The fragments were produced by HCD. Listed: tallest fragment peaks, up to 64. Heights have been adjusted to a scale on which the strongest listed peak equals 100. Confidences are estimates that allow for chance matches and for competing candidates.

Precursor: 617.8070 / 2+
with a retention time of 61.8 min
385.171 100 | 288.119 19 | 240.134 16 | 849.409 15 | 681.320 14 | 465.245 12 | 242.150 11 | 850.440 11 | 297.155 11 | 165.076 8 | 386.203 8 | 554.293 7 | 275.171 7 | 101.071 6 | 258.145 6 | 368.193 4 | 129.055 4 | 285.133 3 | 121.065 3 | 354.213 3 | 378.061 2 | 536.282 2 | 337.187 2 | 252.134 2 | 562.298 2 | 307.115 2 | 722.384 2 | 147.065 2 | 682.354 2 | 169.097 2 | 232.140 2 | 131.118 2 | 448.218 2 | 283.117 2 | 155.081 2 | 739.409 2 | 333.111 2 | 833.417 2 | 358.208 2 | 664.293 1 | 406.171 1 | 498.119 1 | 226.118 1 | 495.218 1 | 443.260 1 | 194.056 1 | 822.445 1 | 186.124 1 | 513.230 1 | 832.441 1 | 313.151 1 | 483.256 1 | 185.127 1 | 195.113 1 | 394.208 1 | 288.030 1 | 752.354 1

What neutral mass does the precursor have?
1233.599 Da, obtained as 2 × (m/z − 1.00728).

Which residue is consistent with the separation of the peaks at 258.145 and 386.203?
For a gap of 128.058, the match is glutamine (Q), with residue mass 128.059.

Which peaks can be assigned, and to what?
385.171 y4 | 288.119 y3 | 240.134 b3-H2O | 849.409 y9 | 681.320 y7 | 465.245 b5-H2O | 242.150 int. LQ | 850.440 b9 | 297.155 int. QPA | 386.203 b4 | 554.293 b6 | 101.071 Imm-Q | 258.145 b3 | 368.193 b4-H2O | 536.282 b6-H2O | 337.187 int. PAPA | 252.134 int. PPG | 562.298 int. PAPAQP | 722.384 b8 | 169.097 int. PA | 155.081 int. PG | 833.417 b9-NH3 | 358.208 a4 | 664.293 y7-NH3 | 226.118 int. QP | 495.218 y5-H2O | 822.445 a9 | 513.230 y5 | 483.256 b5 | 195.113 int. PP | 394.208 int. QPAP | 752.354 y8

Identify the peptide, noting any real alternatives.
GSLQPAPAQPPGD (0.99)

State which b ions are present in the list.
b3, b4, b5, b6, b8 and b9.

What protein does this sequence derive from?
Ubiquitin domain-containing protein UBFD1 (UBFD1, O14562), residues 52 to 64.

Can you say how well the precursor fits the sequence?
The deviation from the calculated m/z of 617.8068 is +0.4 ppm.